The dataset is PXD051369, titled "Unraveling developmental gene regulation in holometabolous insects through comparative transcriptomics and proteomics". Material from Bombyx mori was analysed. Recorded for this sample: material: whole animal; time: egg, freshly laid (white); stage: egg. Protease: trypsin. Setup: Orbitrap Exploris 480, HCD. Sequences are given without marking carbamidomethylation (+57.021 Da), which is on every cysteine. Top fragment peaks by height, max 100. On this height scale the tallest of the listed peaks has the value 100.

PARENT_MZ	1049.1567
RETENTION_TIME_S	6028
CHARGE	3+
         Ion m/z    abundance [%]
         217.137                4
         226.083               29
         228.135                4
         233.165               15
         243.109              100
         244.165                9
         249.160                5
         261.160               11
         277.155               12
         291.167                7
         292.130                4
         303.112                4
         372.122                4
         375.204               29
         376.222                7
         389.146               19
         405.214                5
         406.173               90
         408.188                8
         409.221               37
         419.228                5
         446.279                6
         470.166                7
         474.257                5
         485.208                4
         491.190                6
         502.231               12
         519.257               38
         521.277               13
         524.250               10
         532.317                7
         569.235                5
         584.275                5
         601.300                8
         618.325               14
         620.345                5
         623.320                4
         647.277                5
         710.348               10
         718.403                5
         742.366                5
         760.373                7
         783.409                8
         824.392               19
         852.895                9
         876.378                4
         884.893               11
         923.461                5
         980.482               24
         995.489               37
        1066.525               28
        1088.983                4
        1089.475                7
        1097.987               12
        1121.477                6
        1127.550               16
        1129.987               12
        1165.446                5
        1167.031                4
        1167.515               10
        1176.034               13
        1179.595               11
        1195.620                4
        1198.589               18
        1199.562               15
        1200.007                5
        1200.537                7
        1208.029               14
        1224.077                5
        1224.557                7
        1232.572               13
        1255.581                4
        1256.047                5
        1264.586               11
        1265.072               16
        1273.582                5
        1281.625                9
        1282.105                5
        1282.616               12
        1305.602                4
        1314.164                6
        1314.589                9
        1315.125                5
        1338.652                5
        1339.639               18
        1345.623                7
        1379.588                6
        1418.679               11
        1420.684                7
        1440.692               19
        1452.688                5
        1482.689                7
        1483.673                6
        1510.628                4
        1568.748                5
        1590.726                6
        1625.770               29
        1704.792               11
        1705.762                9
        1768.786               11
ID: NQYLVLGVGTNW(+31.99)NGDHM(+15.99)AFGVNSVDSFR
Assignment confidence: 0.85
Modifications: dioxidation on W12 and oxidation on M17 | Formula: C137H201N39O45S | Neutral mass: 3144.448 Da
Peak assignments: 226.083 [b2-NH3]; 243.109 [b2]; 249.160 [int. YL-CO]; 277.155 [int. YL]; 292.130 [int. QY]; 375.204 [int. AFGV]; 376.222 [int. YLV]; 389.146 [b3-NH3]; 405.214 [int. QYL]; 406.173 [b3]; 409.221 [y3]; 491.190 [int. GTNW(+31.99)]; 502.231 [b4-NH3]; 519.257 [b4]; 524.250 [y4]; 601.300 [b5-NH3]; 618.325 [b5]; 623.320 [y5]; 710.348 [y6]; 824.392 [y7]; 852.895 [y16-CH4SO(2+)]; 876.378 [y16-NH3(2+)]; 884.893 [y16(2+)]; 923.461 [y8]; 980.482 [y9]; 1097.987 [y20-CH4SO(2+)]; 1121.477 [y20-NH3(2+)]; 1127.550 [y10]; 1129.987 [y20(2+)]; 1176.034 [y22-CH4SO(2+)]; 1198.589 [y11]; 1208.029 [y22(2+)]; 1256.047 [y23-NH3(2+)]; 1281.625 [y12-CH4SO]; 1305.602 [y24-NH3(2+)]; 1345.623 [y12]; 1418.679 [y13-CH4SO]; 1482.689 [y13]; 1590.726 [y15-CH4SO]; 1768.786 [y16]